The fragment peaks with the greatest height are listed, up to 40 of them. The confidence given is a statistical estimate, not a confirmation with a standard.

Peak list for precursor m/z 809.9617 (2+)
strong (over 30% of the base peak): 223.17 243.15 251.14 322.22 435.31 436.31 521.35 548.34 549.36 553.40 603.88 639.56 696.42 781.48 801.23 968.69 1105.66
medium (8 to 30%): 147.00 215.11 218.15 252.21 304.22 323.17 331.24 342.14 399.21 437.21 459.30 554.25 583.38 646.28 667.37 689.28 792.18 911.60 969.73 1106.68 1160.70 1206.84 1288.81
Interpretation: ELVATHGPELLQLAK (prob. 0.99)
Chemical formula: C73H123N19O22
Monoisotopic mass: 1617.9090 Da
Precursor error: -0.1 ppm
Bonds covered: 10 of 14
Residues whose order the peaks leave open: E1-L2, P8-L11
Fragment assignments: {"147.00": "y1 +K", "218.15": "y2 +A", "331.24": "y3 +L", "459.30": "y4 +Q", "911.60": "y8", "968.69": "y9 +G", "1105.66": "y10 +H", "553.40": "y10++", "1206.84": "y11 +T", "603.88": "y11++", "639.56": "y12++ +A", "689.28": "y13++ +V", "243.15": "b2 +EL", "342.14": "b3 +V", "1160.70": "b11", "1288.81": "b12 +Q", "667.37": "y6-H2O", "215.11": "a2", "801.23": "prec-H2O++", "969.73": "y9 isotope", "1106.68": "y10 isotope"}

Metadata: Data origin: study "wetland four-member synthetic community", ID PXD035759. Sample details: organism: Ruminiclostridium cellulolyticum + Desulfovibrio vulgaris + Methanospirillum hungatei + Methanosaeta concilii; strain: H10 + Hildenborough + JF-1 + GP6; material: cells (quad-culture cell pellet); medium: modified VM medium with 10 g/L cellulose. Proteins were digested with trypsin. Instrument used: LTQ Orbitrap Elite. Fragmentation used: HCD. Fragment m/z values are accurate only to about 0.5.